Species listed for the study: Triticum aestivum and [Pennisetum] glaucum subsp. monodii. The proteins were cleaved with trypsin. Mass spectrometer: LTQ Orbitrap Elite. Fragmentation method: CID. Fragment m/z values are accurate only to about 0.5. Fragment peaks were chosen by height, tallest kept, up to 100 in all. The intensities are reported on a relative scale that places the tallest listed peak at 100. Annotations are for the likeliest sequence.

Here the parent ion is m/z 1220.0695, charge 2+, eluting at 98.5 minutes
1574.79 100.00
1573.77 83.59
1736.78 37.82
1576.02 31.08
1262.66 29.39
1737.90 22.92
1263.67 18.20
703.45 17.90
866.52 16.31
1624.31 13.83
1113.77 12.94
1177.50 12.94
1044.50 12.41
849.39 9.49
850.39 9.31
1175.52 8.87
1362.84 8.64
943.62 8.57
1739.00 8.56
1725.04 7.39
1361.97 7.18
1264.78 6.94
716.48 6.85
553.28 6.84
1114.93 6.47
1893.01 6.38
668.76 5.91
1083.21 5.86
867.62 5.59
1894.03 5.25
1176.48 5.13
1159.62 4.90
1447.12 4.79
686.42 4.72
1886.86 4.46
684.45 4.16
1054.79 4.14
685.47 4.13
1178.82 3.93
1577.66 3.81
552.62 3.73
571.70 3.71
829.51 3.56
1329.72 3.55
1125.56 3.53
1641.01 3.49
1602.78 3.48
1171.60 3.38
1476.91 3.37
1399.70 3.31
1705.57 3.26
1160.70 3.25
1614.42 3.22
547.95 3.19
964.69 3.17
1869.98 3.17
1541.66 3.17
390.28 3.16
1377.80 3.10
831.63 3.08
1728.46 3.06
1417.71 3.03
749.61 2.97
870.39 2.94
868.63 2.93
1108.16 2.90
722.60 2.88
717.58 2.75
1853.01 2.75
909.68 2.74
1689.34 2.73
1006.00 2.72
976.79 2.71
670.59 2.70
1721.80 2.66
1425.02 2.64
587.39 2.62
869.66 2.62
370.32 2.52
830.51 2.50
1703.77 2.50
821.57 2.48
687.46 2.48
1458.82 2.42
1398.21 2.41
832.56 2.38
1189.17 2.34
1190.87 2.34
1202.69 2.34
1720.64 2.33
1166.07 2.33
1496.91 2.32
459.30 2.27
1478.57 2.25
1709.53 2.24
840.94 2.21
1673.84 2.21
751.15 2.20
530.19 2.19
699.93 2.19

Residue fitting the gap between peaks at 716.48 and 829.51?
The gap comes to 113.03. The residue that fits is leucine or isoleucine (L/I), residue mass 113.08.

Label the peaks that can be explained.
553.28: y5; 716.48: y6 +Y; 829.51: y7 +L; 943.62: y8 +N; 1044.50: y9 +T; 1175.52: y10 +M; 1262.66: y11 +S; 1573.77: y14 +PDV; 1736.78: y15 +Y; 1893.01: y17 +GV; 1113.77: y20++ +FGE; 703.45: b7; 866.52: b8 +Y; 1177.50: b11 +PDV; 1496.91: b14 +SMT; 1886.86: b17 +NLY; 1458.82: y13-H2O; 530.19: b5-NH3; 587.39: b6-NH3; 686.42: b7-NH3; 849.39: b8-NH3; 1159.62: b11-H2O; 1377.80: b13-H2O; 1869.98: b17-NH3; 687.46: b7-NH3 13C; 717.58: y6 13C; 867.62: b8 13C; 1176.48: y10 13C; 1263.67: y11 13C; 1574.79: y14 13C; 1737.90: y15 13C; 1894.03: y17 13C

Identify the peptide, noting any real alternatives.
NVFGEGVYPDVSMTNLYYGGTR
Confidence: very strong, 99%

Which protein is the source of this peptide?
Serine carboxypeptidase S28 family protein (CFC21_011511, A0A9R1IVV7, Triticum aestivum), residues 381 to 402; the same sequence is also encoded elsewhere (other genes: 3).

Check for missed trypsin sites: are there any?
None present.

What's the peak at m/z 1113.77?
Ion y20++ is the peak at m/z 1113.77: the last 20 residues (FGEGVYPDVSMTNLYYGGTR), charge 2+.